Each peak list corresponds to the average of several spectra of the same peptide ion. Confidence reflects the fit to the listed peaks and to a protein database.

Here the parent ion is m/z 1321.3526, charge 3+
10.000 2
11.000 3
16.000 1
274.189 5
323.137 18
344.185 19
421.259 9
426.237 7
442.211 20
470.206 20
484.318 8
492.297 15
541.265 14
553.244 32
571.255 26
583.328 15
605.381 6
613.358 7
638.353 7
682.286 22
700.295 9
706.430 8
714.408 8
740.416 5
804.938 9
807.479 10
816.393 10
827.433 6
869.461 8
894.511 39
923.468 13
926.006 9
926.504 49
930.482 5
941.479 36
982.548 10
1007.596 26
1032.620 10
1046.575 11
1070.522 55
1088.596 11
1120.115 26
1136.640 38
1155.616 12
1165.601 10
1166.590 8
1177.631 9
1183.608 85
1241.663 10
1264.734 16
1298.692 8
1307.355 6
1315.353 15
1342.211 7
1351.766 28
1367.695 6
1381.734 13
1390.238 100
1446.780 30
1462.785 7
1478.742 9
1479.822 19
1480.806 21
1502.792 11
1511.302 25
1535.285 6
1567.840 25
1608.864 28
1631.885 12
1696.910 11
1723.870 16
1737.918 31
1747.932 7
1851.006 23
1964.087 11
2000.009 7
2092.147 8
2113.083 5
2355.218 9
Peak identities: 274.189 is y2, 421.259 is y3, 492.297 is y4, 605.381 is y5, 706.430 is y6, 807.479 is y7, 894.511 is y8, 1007.596 is y9, 1136.640 is y10, 1264.734 is y11, 1351.766 is y12, 1479.822 is y13, 740.416 is y13 2+, 1737.918 is y15, 869.461 is y15 2+, 1851.006 is y16, 926.006 is y16 2+, 1964.087 is y17, 982.548 is y17 2+, 2092.147 is y19, 1046.575 is y19 2+, 1120.115 is y20 2+, 1241.663 is y22 2+, 1390.238 is y25 2+, 1446.780 is y26 2+, 1511.302 is y27 2+, 1567.840 is y28 2+, 1631.885 is y29 2+, 323.137 is b3, 470.206 is b4, 571.255 is b5, 700.295 is b6, 941.479 is b8, 1070.522 is b9, 1183.608 is b10, 1367.695 is b12, 1723.870 is b15, 1381.734 is y25-NH3 2+, 1502.792 is y27-NH3 2+, 553.244 is b5-H2O, 682.286 is b6-H2O, 923.468 is b8-H2O, 1165.601 is b10-H2O, 1166.590 is b10-NH3, 442.211 is a4, 1155.616 is a10, 1315.353 is prec-H2O 3+, 426.237 is internal-PSLQ, 484.318 is internal-KLEL, 541.265 is internal-PSLQD, 1480.806 is y13 isotope
ID: Q[Gln->pyro-Glu]PNFTEKLELPSLQDFGALLEEQSKEISTTIAFVR, probability 99%
Mods: cyclisation to pyroglutamate on Q1; Formula: C179H281N43O58; Matched intensity: 79%; Bond coverage: 27 of 34; Protein: Pyruvate dehydrogenase E1 component (aceE, P0AFG8)

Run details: The sample was sourced from Escherichia coli. Frag. method: HCD.